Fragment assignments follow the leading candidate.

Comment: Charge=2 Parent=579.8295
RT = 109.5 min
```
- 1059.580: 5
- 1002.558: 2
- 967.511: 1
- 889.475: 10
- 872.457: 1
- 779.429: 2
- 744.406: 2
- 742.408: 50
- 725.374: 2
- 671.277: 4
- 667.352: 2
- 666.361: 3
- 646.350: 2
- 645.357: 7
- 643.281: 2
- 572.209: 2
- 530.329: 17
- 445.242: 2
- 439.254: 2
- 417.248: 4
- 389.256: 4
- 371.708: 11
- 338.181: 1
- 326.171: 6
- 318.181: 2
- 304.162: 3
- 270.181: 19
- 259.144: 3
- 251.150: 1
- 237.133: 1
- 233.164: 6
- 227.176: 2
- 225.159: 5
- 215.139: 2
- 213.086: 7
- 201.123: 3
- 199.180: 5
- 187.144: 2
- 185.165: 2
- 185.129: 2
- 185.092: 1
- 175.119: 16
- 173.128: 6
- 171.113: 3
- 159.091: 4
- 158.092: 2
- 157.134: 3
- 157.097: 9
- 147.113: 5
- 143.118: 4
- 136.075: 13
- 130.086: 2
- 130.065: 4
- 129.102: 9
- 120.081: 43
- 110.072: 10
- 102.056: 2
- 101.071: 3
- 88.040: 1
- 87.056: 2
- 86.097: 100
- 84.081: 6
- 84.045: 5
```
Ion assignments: 175.119 y(1) +R, 304.162 y(2) +E, 530.329 y(4) +II, 645.357 y(5) +D, 371.708 y(6)^2 +P, 889.475 y(7) +F, 445.242 y(7)^2, 1002.558 y(8) +L, 1059.580 y(9) +G, 157.097 b(2) +VG, 270.181 b(3) +L, 417.248 b(4) +F, 742.408 b(7) +PDI, 158.092 y(1)-NH3, 872.457 y(7)-NH3, 129.102 a(2), 389.256 a(4), 143.118 internal GL-CO, 171.113 internal GL, 185.092 internal PD-CO, 199.180 internal II-CO, 213.086 internal PD, 227.176 internal II, 318.181 internal GLF, 326.171 internal PDI, 439.254 internal PDII, 84.045 imm. E-H2O, 86.097 imm. L/I, 88.040 imm. D, 102.056 imm. E, 120.081 imm. F
Leading candidate: VGLFPDIIER
Confidence in the match: secure
Modifications: none | Elemental formula: C54H87N13O15 | Calculated monoisotopic mass: 1157.6445 Da | Precursor mass error: -0.0 ppm | Cleavages seen: 9 of 9 | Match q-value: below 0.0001 | Observed mass: 1157.644 Da | Order not fixed by the main ion series: none

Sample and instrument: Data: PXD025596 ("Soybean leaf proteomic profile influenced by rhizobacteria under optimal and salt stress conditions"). The sample under study is from Glycine max. Leaf protein extracted with a plant total protein kit after methanol/acetone washes, tryptic digestion, shotgun LC-MS/MS on Orbitrap, Mascot search against soybean RefSeq. Sample conditions: material: leaf; setting: growth chamber, vermiculite; time: 28 days after planting. The peptides come from proteins digested with trypsin. Mass spectrometer: Q Exactive HF.